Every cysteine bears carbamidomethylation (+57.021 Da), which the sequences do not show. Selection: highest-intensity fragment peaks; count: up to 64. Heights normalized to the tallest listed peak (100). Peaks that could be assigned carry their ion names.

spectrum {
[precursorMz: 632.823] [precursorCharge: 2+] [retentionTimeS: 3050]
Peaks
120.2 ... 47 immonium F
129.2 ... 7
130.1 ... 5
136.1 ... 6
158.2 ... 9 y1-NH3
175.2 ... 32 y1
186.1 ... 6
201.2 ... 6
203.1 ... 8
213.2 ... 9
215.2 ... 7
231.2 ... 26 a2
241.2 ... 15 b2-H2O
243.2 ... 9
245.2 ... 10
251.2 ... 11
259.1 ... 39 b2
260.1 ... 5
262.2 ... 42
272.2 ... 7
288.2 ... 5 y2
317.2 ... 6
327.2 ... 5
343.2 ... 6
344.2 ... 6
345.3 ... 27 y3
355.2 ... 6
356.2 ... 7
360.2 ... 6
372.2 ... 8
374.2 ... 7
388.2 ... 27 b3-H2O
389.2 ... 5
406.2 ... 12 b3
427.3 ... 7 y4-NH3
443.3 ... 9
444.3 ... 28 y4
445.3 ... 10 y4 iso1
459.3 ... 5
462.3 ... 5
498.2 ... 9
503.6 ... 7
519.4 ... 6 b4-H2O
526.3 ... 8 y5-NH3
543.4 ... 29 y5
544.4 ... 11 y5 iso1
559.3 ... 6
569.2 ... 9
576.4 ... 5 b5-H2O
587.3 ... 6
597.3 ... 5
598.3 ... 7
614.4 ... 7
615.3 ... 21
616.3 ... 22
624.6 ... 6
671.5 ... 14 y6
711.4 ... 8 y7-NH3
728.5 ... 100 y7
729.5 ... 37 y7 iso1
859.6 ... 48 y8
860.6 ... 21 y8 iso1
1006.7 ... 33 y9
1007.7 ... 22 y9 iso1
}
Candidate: EEFMGQVVGIR
Certainty: firm, 99%
Modifications: none | Elemental formula: C55H89N15O17S | Calculated mass: 1263.6282 Da | Intensity explained: 66% | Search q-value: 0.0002 | Protein: Uncharacterized protein (Tb08.5H5.480, Q57UJ2) | Location: 751-761 | Neutral mass: 1263.631 Da

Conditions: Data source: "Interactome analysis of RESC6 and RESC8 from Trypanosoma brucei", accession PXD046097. Species of origin: Trypanosoma brucei. The study asks how the organizer protein RESC14 shapes protein interactions within the RNA editing substrate binding complex in Trypanosoma brucei mitochondria. RESC6 and RESC8 were TurboID-tagged in a RESC14 RNAi background, biotinylated mitochondrial proteins were pulled down with streptavidin, and the parental 29-13 cells served as the negative control. Sample conditions: strain: procyclic form 29-13; material: mitochondrial extract; extract: streptavidin pulldown of biotinylated proteins; genotype: RESC6-TurboID, RESC14 RNAi. Digestion protease: trypsin. Instrument and fragmentation method: Orbitrap Fusion Lumos, HCD. The fragment scans are low resolution (about ±0.5 m/z).